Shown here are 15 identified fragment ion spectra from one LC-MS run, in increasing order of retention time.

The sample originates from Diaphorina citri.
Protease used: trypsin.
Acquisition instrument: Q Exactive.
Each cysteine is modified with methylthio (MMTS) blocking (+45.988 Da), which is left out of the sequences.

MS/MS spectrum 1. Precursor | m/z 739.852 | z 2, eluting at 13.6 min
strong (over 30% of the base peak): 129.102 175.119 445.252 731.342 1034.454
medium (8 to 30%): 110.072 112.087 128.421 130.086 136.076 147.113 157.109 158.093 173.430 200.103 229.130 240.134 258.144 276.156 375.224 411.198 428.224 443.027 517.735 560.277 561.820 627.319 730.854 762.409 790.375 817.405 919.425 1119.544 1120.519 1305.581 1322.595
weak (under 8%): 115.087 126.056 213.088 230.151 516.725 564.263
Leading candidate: RAAEQAYEDAQAR
Reliability: 0.99
Matched intensity: 61%
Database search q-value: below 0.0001
Residues whose order the peaks leave open: A2-E4, Q5-A6, A10-A12
Peaks accounted for: {"112.087": "imm R-NH3", "136.076": "imm Y", "157.109": "y1-H2O", "158.093": "y1-NH3", "175.119": "y1", "200.103": "int QA", "229.130": "y2-NH3", "411.198": "b4-NH3", "428.224": "b4", "445.252": "y4", "517.735": "b9++", "560.277": "y5", "627.319": "b6", "730.854": "parent-H2O++", "731.342": "parent-NH3++", "790.375": "b7", "919.425": "b8", "1034.454": "b9", "1305.581": "y12-NH3", "1322.595": "y12"}

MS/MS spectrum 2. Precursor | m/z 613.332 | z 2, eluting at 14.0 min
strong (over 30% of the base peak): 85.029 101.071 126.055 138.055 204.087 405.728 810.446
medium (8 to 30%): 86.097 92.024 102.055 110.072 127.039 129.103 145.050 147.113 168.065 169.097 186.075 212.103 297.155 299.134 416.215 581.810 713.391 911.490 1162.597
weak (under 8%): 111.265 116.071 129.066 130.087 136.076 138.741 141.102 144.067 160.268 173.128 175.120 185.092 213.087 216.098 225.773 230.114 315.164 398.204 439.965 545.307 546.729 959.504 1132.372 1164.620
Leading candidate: VSQTPPAPATTR
Reliability: 0.90
Matched intensity: 40%
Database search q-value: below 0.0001
Residues whose order the peaks leave open: V1-Q3, P6-A7, P8-T11
Peaks accounted for: {"101.071": "imm Q", "169.097": "b2-H2O", "175.120": "y1", "297.155": "b3-H2O", "315.164": "b3", "398.204": "b4-H2O", "405.728": "y8++", "416.215": "b4", "545.307": "y5", "713.391": "y7", "810.446": "y8", "911.490": "y9"}

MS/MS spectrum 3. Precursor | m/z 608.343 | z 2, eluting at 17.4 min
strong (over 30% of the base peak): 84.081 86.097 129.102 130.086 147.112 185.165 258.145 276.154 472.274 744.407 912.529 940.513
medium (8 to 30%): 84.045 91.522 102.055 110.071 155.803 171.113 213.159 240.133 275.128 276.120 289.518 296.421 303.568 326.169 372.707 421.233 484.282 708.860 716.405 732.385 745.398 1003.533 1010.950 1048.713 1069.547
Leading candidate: IVDRPYPVEK
Reliability: 0.99
Matched intensity: 82%
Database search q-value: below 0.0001
Residues whose order the peaks leave open: I1-V2, D3-R4, P5-Y6
Peaks accounted for: {"84.045": "imm E-H2O", "84.081": "imm K-NH3", "86.097": "imm L/I", "102.055": "imm E", "129.102": "y1-H2O", "130.086": "y1-NH3", "147.112": "y1", "185.165": "a2", "213.159": "b2", "258.145": "y2-H2O", "276.154": "y2", "326.169": "int PVE", "372.707": "b6++", "421.233": "b7++", "472.274": "y4", "484.282": "b4", "716.405": "a6", "732.385": "y6", "744.407": "b6", "912.529": "a8", "940.513": "b8", "1003.533": "y8", "1069.547": "b9"}

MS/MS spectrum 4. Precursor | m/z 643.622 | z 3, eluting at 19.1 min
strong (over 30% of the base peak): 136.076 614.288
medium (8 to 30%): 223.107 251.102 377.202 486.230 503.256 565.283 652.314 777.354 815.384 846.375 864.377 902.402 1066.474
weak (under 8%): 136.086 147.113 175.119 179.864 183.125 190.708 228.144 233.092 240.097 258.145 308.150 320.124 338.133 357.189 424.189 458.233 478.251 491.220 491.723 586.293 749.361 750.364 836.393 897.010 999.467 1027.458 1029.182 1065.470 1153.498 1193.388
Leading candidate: RAEEQYSYSYSSTTEK
Reliability: 0.99
Matched intensity: 84%
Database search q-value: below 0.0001
Residues whose order the peaks leave open: R1-A2, T14-E15
Peaks accounted for: {"136.076": "imm Y", "147.113": "y1", "223.107": "int YS-CO", "228.144": "b2", "233.092": "int YS-H2O", "251.102": "int YS", "258.145": "y2-H2O", "320.124": "int SYS-H2O", "338.133": "int SYS", "357.189": "b3", "377.202": "y3", "458.233": "a4", "478.251": "y4", "486.230": "b4", "565.283": "y5", "586.293": "a5", "614.288": "b5", "652.314": "y6", "749.361": "a6", "777.354": "b6", "815.384": "y7", "836.393": "a7", "846.375": "b7-H2O", "864.377": "b7", "902.402": "y8", "1027.458": "b8", "1065.470": "y9", "1066.474": "y9 isotope"}

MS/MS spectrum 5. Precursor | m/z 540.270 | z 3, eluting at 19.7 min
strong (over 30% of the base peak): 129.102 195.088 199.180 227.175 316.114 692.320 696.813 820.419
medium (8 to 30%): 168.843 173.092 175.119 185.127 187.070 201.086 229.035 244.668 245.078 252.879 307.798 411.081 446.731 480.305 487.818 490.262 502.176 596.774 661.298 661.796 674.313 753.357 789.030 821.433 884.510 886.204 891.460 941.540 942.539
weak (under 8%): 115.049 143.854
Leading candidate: LLAEDADAKSDEVSR
Reliability: 0.99
Matched intensity: 65%
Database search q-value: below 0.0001
Residues whose order the peaks leave open: D5-D7, S10-D11, E12-S14
Peaks accounted for: {"173.092": "int AE-CO", "175.119": "y1", "185.127": "int LA", "187.070": "int DA", "199.180": "a2", "201.086": "int AE", "227.175": "b2", "245.078": "int ED", "316.114": "int AED", "490.262": "y4", "596.774": "y11++", "661.298": "y12++", "661.796": "y12++ isotope", "674.313": "y6-H2O", "692.320": "y6", "696.813": "y13++", "753.357": "y14++", "820.419": "y7", "891.460": "y8"}

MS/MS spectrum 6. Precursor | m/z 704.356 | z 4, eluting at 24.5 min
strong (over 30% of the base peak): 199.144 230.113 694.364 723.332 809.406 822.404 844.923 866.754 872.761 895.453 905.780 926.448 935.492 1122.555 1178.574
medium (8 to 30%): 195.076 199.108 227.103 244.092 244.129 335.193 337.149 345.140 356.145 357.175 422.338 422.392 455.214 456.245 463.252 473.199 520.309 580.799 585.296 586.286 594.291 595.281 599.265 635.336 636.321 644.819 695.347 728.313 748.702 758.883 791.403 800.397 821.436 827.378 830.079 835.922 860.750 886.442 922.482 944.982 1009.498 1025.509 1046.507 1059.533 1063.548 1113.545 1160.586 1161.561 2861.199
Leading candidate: VVEDKPEEVTATEVQTHTSVDSTGKK
Reliability: 0.99
Matched intensity: 56%
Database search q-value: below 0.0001
Residues whose order the peaks leave open: E3-D4, P6-E7, S19-V20, S22-K26
Peaks accounted for: {"199.108": "int PE-CO", "199.144": "b2", "227.103": "int PE", "230.113": "int QT", "244.129": "int DK", "356.145": "int PEE", "357.175": "int EVQ", "455.214": "b8-NH3++", "520.309": "y5", "580.799": "y11++", "635.336": "y6", "636.321": "y12-NH3++", "644.819": "y12++", "694.364": "y13++", "748.702": "y21+++", "758.883": "y14++", "791.403": "y22+++", "800.397": "y15-H2O++", "809.406": "y15++", "821.436": "y8", "835.922": "y16-H2O++", "844.923": "y16++", "872.761": "y24+++", "886.442": "y17-H2O++", "895.453": "y17++", "905.780": "y25+++", "922.482": "y9", "926.448": "b8", "944.982": "y18++", "1009.498": "y19++", "1025.509": "b9", "1059.533": "y10", "1113.545": "y21-H2O++", "1122.555": "y21++", "1160.586": "y11"}

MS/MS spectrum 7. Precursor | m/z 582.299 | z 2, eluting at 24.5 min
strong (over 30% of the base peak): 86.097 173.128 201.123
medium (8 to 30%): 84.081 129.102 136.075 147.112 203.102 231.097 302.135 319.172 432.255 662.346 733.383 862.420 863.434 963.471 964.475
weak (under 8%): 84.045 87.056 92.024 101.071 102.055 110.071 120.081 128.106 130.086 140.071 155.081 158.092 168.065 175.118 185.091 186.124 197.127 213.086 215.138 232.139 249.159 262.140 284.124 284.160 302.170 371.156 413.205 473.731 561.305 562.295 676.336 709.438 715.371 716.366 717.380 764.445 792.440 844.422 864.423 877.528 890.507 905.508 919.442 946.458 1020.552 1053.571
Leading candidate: SITEATELSGR
Reliability: 0.99
Matched intensity: 67%
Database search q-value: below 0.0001
Residues whose order the peaks leave open: S1-I2, T6-E7
Peaks accounted for: {"84.045": "imm E-H2O", "86.097": "imm L/I", "102.055": "imm E", "158.092": "y1-NH3", "173.128": "a2", "175.118": "y1", "197.127": "int IT-H2O", "201.123": "b2", "203.102": "int TE-CO", "213.086": "int TE-H2O", "215.138": "int IT", "231.097": "int TE", "232.139": "y2", "284.124": "int TEA-H2O", "284.160": "b3-H2O", "302.135": "int TEA", "302.170": "b3", "319.172": "y3", "413.205": "b4-H2O", "432.255": "y4", "473.731": "y9-NH3++", "662.346": "y6", "715.371": "y7-H2O", "733.383": "y7", "844.422": "y8-H2O", "862.420": "y8", "963.471": "y9"}

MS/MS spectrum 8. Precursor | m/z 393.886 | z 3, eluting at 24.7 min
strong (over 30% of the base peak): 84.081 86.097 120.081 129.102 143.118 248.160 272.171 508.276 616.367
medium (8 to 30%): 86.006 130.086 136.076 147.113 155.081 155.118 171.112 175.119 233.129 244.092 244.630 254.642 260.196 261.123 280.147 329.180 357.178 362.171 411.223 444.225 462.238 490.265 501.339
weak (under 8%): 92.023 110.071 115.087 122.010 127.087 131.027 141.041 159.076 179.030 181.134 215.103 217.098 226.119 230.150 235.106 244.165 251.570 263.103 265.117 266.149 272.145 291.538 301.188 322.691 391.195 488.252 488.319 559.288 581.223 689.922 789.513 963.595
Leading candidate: FDKAPLPYTK
Reliability: 0.99
Matched intensity: 47%
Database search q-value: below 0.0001
Residues whose order the peaks leave open: F1-D2
Peaks accounted for: {"84.081": "imm K-NH3", "86.097": "imm L/I", "120.081": "imm F", "129.102": "y1-H2O", "130.086": "y1-NH3", "136.076": "imm Y", "147.113": "y1", "230.150": "y2-H2O", "235.106": "a2", "248.160": "y2", "254.642": "y4++", "263.103": "b2", "280.147": "b5++", "362.171": "int PYT", "391.195": "b3", "411.223": "y3", "444.225": "b4-H2O", "462.238": "b4", "490.265": "y4-H2O", "508.276": "y4", "559.288": "b5"}

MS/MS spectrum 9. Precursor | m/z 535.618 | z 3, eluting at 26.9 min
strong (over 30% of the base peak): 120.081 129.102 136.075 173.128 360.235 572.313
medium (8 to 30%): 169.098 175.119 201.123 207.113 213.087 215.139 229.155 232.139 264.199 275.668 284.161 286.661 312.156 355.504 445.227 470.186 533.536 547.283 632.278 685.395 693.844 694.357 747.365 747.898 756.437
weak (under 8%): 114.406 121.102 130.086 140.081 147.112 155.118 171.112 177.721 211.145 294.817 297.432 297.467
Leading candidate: TVQGSYNVALPDGRK
Reliability: 0.90
Matched intensity: 61%
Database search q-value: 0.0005
Residues whose order the peaks leave open: T1-V2, Q3-V8, P11-D12, G13-R14
Peaks accounted for: {"129.102": "y1-H2O", "130.086": "y1-NH3", "136.075": "imm Y", "147.112": "y1", "171.112": "int VA", "173.128": "a2", "201.123": "b2", "211.145": "int LP", "213.087": "int PD", "286.661": "y5++", "312.156": "b3-NH3", "360.235": "y3", "572.313": "y5", "685.395": "y6", "694.357": "y13-NH3++", "756.437": "y7"}

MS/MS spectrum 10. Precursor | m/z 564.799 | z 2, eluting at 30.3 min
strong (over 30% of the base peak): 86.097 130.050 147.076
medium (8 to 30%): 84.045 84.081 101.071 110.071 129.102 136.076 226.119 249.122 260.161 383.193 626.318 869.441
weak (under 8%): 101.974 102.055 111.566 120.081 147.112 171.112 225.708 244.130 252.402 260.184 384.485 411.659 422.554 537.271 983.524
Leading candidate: DKPGLDTAALQ
Reliability: 0.90
Matched intensity: 72%
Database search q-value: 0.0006
Residues whose order the peaks leave open: D1-K2, P3-D6, T7-A9
Peaks accounted for: {"84.045": "imm Q-NH3", "84.081": "imm K-NH3", "86.097": "imm L/I", "101.071": "imm Q", "130.050": "y1-NH3", "147.076": "y1", "171.112": "int GL", "226.119": "b2-H2O", "244.130": "b2", "260.161": "y2", "383.193": "int PGLD", "626.318": "b6", "869.441": "b9"}

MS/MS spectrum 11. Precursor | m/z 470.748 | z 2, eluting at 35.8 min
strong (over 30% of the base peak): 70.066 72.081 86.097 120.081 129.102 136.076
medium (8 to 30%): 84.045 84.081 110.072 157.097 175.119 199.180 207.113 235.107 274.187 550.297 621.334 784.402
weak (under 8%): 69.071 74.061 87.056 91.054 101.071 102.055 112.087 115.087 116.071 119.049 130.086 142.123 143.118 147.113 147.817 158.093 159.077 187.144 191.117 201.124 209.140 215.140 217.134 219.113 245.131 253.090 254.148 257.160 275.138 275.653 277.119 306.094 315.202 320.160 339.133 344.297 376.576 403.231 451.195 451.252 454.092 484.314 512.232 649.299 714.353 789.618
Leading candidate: GVYAFEVR
Reliability: 0.99
Matched intensity: 58%
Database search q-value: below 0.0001
Residues whose order the peaks leave open: G1-V2
Peaks accounted for: {"72.081": "imm V", "84.045": "imm E-H2O", "102.055": "imm E", "112.087": "imm R-NH3", "120.081": "imm F", "129.102": "a2", "136.076": "imm Y", "157.097": "b2", "158.093": "y1-NH3", "175.119": "y1", "191.117": "int AF-CO", "207.113": "int YA-CO", "219.113": "int AF", "235.107": "int YA", "257.160": "y2-NH3", "274.187": "y2", "275.653": "y4++", "277.119": "int FE", "320.160": "b3", "403.231": "y3", "550.297": "y4", "621.334": "y5", "649.299": "b6-H2O", "784.402": "y6"}

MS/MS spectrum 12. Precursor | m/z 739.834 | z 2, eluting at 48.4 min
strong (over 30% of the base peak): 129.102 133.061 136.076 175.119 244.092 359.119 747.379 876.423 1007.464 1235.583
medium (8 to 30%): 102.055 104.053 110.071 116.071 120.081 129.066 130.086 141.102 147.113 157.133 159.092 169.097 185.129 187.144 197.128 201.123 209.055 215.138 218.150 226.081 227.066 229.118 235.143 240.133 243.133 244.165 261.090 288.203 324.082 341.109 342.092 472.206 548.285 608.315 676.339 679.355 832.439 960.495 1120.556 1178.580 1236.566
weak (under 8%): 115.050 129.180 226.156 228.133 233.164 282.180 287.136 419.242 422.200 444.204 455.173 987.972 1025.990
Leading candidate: DQDLMEAQEMIR
Reliability: 0.99
Matched intensity: 56%
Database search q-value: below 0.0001
Residues whose order the peaks leave open: D1-Q2
Peaks accounted for: {"102.055": "imm E", "104.053": "imm M", "175.119": "y1", "201.123": "int DL-CO", "226.081": "b2-H2O", "227.066": "b2-NH3", "229.118": "int DL", "244.092": "b2", "261.090": "int ME", "288.203": "y2", "341.109": "b3-H2O", "342.092": "b3-NH3", "359.119": "b3", "419.242": "y3", "455.173": "b4-NH3", "472.206": "b4", "548.285": "y4", "676.339": "y5", "747.379": "y6", "876.423": "y7", "1007.464": "y8", "1120.556": "y9", "1235.583": "y10"}

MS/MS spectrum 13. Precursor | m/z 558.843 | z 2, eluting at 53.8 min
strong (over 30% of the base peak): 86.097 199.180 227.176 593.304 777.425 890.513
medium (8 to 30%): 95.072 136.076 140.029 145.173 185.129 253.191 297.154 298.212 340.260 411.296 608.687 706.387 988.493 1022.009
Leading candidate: LILAIPTYGR
Reliability: 0.90
Matched intensity: 87%
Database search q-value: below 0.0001
Residues whose order the peaks leave open: P6-R10
Peaks accounted for: {"86.097": "imm L/I", "136.076": "imm Y", "185.129": "int LA", "199.180": "a2", "227.176": "b2", "297.154": "y5++", "298.212": "int ILA", "340.260": "b3", "411.296": "b4", "593.304": "y5", "706.387": "y6", "777.425": "y7", "890.513": "y8"}

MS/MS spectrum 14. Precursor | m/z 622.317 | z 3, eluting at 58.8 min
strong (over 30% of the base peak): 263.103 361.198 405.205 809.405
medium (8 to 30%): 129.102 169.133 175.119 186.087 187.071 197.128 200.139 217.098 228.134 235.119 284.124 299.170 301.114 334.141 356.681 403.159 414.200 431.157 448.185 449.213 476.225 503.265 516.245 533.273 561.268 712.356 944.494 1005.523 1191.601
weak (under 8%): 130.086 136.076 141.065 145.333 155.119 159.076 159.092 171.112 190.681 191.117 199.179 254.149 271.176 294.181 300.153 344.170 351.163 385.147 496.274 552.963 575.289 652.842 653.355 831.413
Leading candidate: FDANIIGEPVPHVDWR
Reliability: 0.99
Matched intensity: 82%
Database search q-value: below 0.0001
Residues whose order the peaks leave open: F1-D2, G7-E8, P9-V10
Peaks accounted for: {"159.076": "int DA-CO", "159.092": "imm W", "169.133": "int PV-CO", "171.112": "int IG", "175.119": "y1", "186.087": "int AN", "187.071": "int DA", "197.128": "int PV", "200.139": "int NI-CO", "228.134": "int NI", "235.119": "int PH", "263.103": "b2", "284.124": "int GEP", "294.181": "int PVP", "299.170": "int ANI", "300.153": "int IGE", "301.114": "int DAN", "334.141": "b3", "344.170": "y2-NH3", "356.681": "y5++", "361.198": "y2", "405.205": "y6++", "414.200": "int DANI", "431.157": "b4-NH3", "448.185": "b4", "449.213": "int PHVD", "476.225": "y3", "503.265": "y8++", "533.273": "a5", "561.268": "b5", "575.289": "y4", "652.842": "y11++", "712.356": "y5", "809.405": "y6", "1005.523": "y8", "1191.601": "y10"}

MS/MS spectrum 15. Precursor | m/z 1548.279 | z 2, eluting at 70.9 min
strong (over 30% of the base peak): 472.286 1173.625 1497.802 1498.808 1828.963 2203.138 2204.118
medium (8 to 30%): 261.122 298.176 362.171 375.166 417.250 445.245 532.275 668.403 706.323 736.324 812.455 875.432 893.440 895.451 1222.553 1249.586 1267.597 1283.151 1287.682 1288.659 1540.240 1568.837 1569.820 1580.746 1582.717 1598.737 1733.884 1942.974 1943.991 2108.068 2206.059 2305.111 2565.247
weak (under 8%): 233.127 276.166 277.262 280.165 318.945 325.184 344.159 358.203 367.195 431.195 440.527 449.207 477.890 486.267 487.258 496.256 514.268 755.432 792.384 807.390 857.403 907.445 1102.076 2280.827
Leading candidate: SPLFSPYTPYNPYAPINPYTGSPVPVTR
Reliability: 0.99
Matched intensity: 71%
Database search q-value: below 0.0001
Residues whose order the peaks leave open: S1-L3, P6-Y7, P9-Y10, P12-Y13, P15-I16, P18-T20, P23-V24, P25-V26, T27-R28
Peaks accounted for: {"233.127": "int PY-CO", "261.122": "int PY", "276.166": "y2", "280.165": "b3-H2O", "298.176": "b3", "325.184": "int PIN", "344.159": "int PYT-H2O", "358.203": "y3-NH3", "362.171": "int PYT", "375.166": "int PYN", "417.250": "a4", "445.245": "b4", "472.286": "y4", "514.268": "b5-H2O", "532.275": "b5", "668.403": "y6", "706.323": "int PYNPYA", "736.324": "int PYTPYN", "755.432": "y7", "792.384": "b7", "812.455": "y8", "875.432": "b8-H2O", "893.440": "b8", "1102.076": "y20++", "1173.625": "y11", "1249.586": "b11-H2O", "1267.597": "b11", "1287.682": "y12", "1497.802": "y14", "1498.808": "y14 isotope", "1568.837": "y15", "1580.746": "b14-H2O", "1598.737": "b14", "1828.963": "y17", "1942.974": "y18", "1943.991": "y18 isotope", "2203.138": "y20"}